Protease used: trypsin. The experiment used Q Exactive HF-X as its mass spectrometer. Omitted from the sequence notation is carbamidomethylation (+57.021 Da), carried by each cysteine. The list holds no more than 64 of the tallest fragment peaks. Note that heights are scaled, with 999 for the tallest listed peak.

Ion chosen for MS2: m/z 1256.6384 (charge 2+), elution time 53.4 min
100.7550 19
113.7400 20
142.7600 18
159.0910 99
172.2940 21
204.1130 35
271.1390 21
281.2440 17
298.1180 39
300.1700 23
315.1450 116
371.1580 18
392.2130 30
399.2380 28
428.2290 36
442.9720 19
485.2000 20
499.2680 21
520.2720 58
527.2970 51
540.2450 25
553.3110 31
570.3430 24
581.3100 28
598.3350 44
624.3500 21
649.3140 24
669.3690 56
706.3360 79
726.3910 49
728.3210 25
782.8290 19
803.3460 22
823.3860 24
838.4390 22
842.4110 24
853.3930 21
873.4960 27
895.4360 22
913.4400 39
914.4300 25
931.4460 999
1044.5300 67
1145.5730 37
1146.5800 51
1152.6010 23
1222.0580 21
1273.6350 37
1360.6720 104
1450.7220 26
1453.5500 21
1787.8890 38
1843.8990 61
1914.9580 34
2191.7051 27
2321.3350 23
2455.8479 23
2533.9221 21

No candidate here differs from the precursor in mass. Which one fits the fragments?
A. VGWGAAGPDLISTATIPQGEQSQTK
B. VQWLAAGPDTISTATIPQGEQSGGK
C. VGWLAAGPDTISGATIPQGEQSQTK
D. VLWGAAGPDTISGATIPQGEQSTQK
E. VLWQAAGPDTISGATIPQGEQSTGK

Which one? E, VLWQAAGPDTISGATIPQGEQSTGK. Matched b and y ions: 0 for A, 9 for B, 3 for C, 4 for D and 16 for E.

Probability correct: 99%
Labelled peaks:
  931.45 y9+
  315.15 WQ internal
  1360.67 y14+
  159.09 immonium W
  706.34 y7+
  1044.53 y10+
  1843.90 y19+
  520.27 y5+
  669.37 b6+
  1146.58 y11+ iso1
  527.30 b4+
  726.39 b7+
  598.34 b5+
  913.44 y9-H2O+
  1145.57 y11+
  1273.64 y13+
  428.23 LWQ internal
  392.21 y4+
  399.24 b3+
  581.31 b5-NH3+
  1450.72 b15-H2O+
  570.34 a5+
  649.31 y6+
  1152.60 b11+
  300.17 LW internal
  271.14 QAA internal
  499.27 LWQA internal
  371.16 GPDT internal